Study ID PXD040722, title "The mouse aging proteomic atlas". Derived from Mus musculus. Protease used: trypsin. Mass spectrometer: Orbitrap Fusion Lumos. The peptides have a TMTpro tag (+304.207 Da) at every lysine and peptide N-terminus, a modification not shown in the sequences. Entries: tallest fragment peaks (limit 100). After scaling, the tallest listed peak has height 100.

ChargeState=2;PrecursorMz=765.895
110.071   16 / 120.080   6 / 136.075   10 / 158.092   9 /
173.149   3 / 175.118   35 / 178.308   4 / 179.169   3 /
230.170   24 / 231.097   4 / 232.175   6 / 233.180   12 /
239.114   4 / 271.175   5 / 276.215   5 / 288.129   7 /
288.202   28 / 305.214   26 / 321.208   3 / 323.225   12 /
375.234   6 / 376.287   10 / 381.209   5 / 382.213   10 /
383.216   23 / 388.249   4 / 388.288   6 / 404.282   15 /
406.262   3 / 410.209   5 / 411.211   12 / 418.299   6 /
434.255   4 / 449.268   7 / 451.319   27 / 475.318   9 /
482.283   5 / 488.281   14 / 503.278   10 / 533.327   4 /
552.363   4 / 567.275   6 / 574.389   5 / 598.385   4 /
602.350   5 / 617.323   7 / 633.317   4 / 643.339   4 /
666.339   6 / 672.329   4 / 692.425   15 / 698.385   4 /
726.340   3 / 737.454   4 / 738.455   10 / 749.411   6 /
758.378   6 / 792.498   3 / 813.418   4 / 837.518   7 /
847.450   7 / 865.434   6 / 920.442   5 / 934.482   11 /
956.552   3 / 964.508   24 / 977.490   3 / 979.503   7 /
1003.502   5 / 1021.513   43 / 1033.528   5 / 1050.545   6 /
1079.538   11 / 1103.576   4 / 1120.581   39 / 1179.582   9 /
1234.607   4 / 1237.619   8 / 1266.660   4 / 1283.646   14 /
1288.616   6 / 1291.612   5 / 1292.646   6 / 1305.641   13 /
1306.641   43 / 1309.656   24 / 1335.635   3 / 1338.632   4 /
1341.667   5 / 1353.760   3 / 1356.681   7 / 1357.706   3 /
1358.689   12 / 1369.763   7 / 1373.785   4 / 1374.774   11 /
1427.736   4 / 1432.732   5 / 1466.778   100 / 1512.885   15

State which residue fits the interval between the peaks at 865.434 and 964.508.
Taking the difference yields 99.074, in agreement with valine (V), residue mass 99.068.

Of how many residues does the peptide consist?
Residues: 10.

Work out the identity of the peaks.
y1	175.118
y2	288.202
y4	488.281
y5	617.323
y7	865.434
y8	964.508
y9	1079.538
b2	567.275
b3	666.339
b4	813.418
y1-NH3	158.092
y2-NH3	271.175
b2-CH4SO	503.278
b4-CH4SO	749.411
b6-CH4SO	979.503
b7-CH4SO	1050.545
b8-CH4SO	1179.582
imm F	120.080
intact tag	305.214

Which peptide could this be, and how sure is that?
M(ox)DVFTEAELR
Reliability: 99%

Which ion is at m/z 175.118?
At m/z 175.118: y1, corresponding to the last residue (R), charge 1+.

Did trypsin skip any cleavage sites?
There are none.

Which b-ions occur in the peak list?
b2, b3 and b4.